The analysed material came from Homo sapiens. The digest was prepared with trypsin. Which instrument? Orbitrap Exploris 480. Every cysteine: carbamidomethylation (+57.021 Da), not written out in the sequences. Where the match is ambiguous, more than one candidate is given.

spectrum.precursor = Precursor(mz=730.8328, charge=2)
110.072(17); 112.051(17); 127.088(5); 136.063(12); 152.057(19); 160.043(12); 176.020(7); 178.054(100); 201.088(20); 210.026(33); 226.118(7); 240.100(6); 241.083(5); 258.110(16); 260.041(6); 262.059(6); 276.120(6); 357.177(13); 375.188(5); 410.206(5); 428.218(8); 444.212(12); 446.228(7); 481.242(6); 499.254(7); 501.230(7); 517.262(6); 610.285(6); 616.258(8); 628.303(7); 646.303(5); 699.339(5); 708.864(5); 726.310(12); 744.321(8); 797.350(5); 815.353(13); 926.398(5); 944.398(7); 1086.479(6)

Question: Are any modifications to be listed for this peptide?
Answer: Modifications to report: none.

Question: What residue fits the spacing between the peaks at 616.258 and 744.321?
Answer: Gap: 128.063 | Match: glutamine (Q) | Residue mass: 128.059

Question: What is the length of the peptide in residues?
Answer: 15 amino acid residues.

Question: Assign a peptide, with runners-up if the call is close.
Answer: SSTVAAEAQDGPQEA - 99%

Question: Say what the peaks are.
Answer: {"444.212": "y4", "501.230": "y5", "616.258": "y6", "744.321": "y7", "815.353": "y8", "944.398": "y9", "1086.479": "y11", "276.120": "b3", "375.188": "b4", "446.228": "b5", "517.262": "b6", "646.303": "b7", "201.088": "y2-H2O", "726.310": "y7-H2O", "797.350": "y8-H2O", "926.398": "y9-H2O", "258.110": "b3-H2O", "357.177": "b4-H2O", "428.218": "b5-H2O", "499.254": "b6-H2O", "628.303": "b7-H2O", "699.339": "b8-H2O", "226.118": "int. PQ"}

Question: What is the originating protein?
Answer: Polymeric immunoglobulin receptor (PIGR, P01833), residues 750 to 764.